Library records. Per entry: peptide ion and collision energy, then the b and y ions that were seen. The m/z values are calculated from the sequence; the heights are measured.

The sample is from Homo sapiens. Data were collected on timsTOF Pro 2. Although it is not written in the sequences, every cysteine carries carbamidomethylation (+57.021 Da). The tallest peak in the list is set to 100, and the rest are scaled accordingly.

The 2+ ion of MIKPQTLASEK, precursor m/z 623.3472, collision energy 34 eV
(873.468, 100) <y8>
(1114.647, 49) <y10>
(245.132, 37) <b2>
(547.309, 37) <y5>
(276.155, 28) <y2>
(598.338, 23) <b5>
(1001.563, 23) <y9>
(1099.582, 20) <b10>
(776.415, 8) <y7>

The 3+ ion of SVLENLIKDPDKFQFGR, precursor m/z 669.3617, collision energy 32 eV
(497.759, 100) <y8(2+)>
(789.425, 51) <y13(2+)>
(782.431, 49) <y6>
(853.947, 42) <y14(2+)>
(507.267, 39) <y4>
(910.489, 34) <y15(2+)>
(1012.567, 34) <b9>
(1350.716, 30) <y11>

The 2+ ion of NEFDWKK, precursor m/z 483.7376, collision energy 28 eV
(723.382, 100) <y5>
(461.287, 82) <y3>
(576.314, 69) <y4>
(852.425, 56) <y6>
(391.161, 56) <b3>
(692.267, 33) <b5>
(244.093, 31) <b2>

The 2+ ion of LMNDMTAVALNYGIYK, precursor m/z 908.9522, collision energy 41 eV
(359.175, 100) <b3>
(777.327, 88) <b7>
(757.388, 82) <y6>
(643.345, 78) <y5>
(1111.615, 75) <y10>
(1572.773, 74) <y14>
(941.509, 73) <y8>
(876.395, 72) <b8>
(605.242, 69) <b5>
(1343.703, 68) <y12>
(474.202, 64) <b4>
(1212.662, 59) <y11>
(310.176, 56) <y2>
(423.260, 52) <y3>
(706.290, 51) <b6>
(870.472, 51) <y7>
(1040.578, 48) <y9>
(1060.517, 42) <b10>
(480.282, 38) <y4>
(947.432, 29) <b9>
(1394.644, 16) <b13>
(245.132, 11) <b2>